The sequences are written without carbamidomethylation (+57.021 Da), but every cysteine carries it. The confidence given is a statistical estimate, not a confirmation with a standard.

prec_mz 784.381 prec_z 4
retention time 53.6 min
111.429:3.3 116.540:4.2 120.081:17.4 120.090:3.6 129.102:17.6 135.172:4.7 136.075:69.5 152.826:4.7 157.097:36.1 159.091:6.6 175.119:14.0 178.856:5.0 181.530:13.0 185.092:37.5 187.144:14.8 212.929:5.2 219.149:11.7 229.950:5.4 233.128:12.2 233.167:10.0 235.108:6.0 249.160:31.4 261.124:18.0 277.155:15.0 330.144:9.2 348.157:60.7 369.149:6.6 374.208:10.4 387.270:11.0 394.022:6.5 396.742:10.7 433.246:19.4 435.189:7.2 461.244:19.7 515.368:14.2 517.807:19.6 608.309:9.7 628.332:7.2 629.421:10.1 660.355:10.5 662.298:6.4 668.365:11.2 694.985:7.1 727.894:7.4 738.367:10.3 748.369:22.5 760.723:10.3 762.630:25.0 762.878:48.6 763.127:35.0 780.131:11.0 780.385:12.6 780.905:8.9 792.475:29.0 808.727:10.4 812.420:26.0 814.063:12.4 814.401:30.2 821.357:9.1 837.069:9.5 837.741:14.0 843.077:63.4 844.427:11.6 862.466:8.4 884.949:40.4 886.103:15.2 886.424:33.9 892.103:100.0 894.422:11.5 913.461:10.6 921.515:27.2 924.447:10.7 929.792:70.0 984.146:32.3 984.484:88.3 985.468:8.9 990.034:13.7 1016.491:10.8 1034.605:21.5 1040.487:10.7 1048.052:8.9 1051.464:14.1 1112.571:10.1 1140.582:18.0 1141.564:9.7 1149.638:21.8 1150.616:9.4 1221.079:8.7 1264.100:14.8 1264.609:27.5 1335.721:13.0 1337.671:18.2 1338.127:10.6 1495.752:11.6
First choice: SPYLFSCGEDKQVKCWDLEYNKVIR (99%)
Modifications: only the fixed ones; Elemental formula: C140H212N36O42S2; Monoisotopic mass: 3133.5001 Da; Share of listed intensity explained: 74%; Backbone bonds with an ion: 19 of 24; Protein match: Pleiotropic regulator 1 (PLRG1, O43660); Protein positions: 258-282; Neutral mass: 3133.495 Da; Residues whose order the peaks leave open: G8-D10, K11-V13, V23-I24
Fragment ions: y1 (175.119) | y3 (387.270) | y4 (515.368) | y5 (629.421) | y6 (792.475) | y6²⁺ (396.742) | y7 (921.515) | y8 (1034.605) | y8²⁺ (517.807) | y9 (1149.638) | y10 (1335.721) | y10²⁺ (668.365) | y11 (1495.752) | y11²⁺ (748.369) | y12²⁺ (812.420) | y15²⁺ (990.034) | y15³⁺ (660.355) | y18²⁺ (1140.582) | y18³⁺ (760.723) | y19³⁺ (814.063) | y20²⁺ (1264.100) | y20³⁺ (843.077) | y21³⁺ (892.103) | y22³⁺ (929.792) | y23³⁺ (984.146) | y23⁴⁺ (738.367) | y24³⁺ (1016.491) | y24⁴⁺ (762.630) | b2 (185.092) | b3 (348.157) | b4 (461.244) | b5 (608.309) | b3-H2O (330.144) | a2 (157.097) | a4 (433.246) | parent-NH3⁴⁺ (780.131) | internal PY-CO (233.128) | internal FS (235.108) | internal YL-CO (249.160) | internal PY (261.124) | internal YL (277.155) | internal PYL (374.208) | imm(F) (120.081) | imm(Y) (136.075) | imm(W) (159.091) | y24⁴⁺ M+1 (762.878) | y24⁴⁺ M+2 (763.127) | parent-NH3⁴⁺ M+1 (780.385) | y19³⁺ M+1 (814.401) | y23³⁺ M+1 (984.484) | y20²⁺ M+1 (1264.609)

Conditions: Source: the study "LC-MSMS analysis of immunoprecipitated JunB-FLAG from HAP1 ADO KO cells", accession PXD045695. The sample derives from Homo sapiens. Protease: trypsin. How were the spectra acquired? On Orbitrap Eclipse, using HCD.